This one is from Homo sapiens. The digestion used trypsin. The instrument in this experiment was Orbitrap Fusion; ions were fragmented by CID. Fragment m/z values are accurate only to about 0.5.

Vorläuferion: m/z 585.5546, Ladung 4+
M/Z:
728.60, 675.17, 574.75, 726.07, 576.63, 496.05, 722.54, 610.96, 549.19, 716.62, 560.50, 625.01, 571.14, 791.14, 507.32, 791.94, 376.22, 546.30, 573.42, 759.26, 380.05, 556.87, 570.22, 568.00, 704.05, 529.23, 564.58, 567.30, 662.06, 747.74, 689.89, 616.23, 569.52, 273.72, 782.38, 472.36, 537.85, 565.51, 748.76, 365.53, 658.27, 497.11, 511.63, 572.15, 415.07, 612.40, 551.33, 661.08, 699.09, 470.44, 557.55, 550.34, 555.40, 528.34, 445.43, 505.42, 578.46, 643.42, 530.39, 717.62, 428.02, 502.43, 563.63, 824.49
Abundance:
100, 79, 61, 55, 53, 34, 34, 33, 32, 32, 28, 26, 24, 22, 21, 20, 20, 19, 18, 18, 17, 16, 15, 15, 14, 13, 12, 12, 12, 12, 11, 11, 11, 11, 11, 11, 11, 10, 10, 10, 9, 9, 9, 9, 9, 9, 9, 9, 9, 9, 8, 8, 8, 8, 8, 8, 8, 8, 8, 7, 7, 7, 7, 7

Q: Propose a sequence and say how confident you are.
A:
  [+229.1629]-GRWESFVEETLTETNRR, probability 99%

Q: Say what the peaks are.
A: 675.17 (y5 or b9²⁺), 726.07 (b10²⁺), 496.05 (y8²⁺), 722.54 (b16³⁺), 610.96 (b8²⁺), 560.50 (y9²⁺), 625.01 (y10²⁺), 546.30 (y4), 782.38 (b11²⁺ or y13-H2O²⁺), 612.40 (b3-NH3), 445.43 (y3 or y7²⁺)

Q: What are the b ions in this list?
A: b8, b10 and b16.

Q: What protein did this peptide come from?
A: Serine/threonine-protein phosphatase 6 regulatory subunit 2 (PPP6R2, O75170), residues 513 to 529.